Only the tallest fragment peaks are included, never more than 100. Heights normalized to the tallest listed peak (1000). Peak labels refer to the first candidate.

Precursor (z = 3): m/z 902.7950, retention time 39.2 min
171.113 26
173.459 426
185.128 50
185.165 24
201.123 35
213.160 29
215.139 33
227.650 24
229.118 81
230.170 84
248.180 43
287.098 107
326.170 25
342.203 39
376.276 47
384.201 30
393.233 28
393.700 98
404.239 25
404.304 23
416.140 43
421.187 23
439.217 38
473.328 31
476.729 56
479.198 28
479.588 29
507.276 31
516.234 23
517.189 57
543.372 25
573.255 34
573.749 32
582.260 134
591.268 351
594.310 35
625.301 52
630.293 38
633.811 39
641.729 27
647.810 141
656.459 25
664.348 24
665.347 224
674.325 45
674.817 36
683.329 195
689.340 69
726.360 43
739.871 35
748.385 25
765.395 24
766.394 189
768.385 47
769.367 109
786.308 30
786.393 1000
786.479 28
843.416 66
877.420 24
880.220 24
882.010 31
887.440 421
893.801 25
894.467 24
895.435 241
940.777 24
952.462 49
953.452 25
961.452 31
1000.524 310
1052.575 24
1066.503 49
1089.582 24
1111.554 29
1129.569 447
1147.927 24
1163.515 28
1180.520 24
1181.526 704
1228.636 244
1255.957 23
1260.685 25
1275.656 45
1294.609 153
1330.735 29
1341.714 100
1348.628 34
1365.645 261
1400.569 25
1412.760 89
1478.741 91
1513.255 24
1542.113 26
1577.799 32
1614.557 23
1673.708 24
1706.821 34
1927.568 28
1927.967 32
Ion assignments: 479.20 y4 | 689.34 y6 | 786.39 y7 | 393.70 y7^2 | 887.44 y8 | 1000.52 y9 | 1129.57 y10 | 1228.64 y11 | 1341.71 y12 | 1412.76 y13 | 393.23 b1 | 507.28 b2 | 594.31 b3 | 665.35 b4 | 766.39 b5 | 895.44 b6 | 952.46 b7 | 1066.50 b8 | 1181.53 b9 | 1294.61 b10 | 1365.65 b11 | 1478.74 b12 | 1577.80 b13 | 768.39 y7-18 | 769.37 y7-17 | 1111.55 y10-18 | 748.39 b5-18 | 877.42 b6-18 | 1163.52 b9-18 | 1348.63 b11-17 | 185.13 internal IA | 185.17 internal LV-28 | 201.12 internal IS | 213.16 internal LV | 215.14 internal IT | 229.12 internal DI | 287.10 internal GND | 342.20 internal LVE | 416.14 internal EGND | 230.17 whole tag
Match: (tmt)-YNSATEGNDIALVEITPPISC(cam)GR [99%]
Error: +3.6 ppm
Backbone bonds with an ion: 18 of 22
Organism: Homo sapiens
Measured neutral mass: 2705.363 Da
Stretches of unproven order: P18-I19, S20-R23

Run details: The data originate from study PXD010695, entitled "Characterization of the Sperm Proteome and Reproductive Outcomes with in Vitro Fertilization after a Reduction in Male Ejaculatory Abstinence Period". The analysed material came from Homo sapiens. Proteolytic enzyme: trypsin. Acquisition details: instrument Orbitrap Fusion, fragmentation HCD.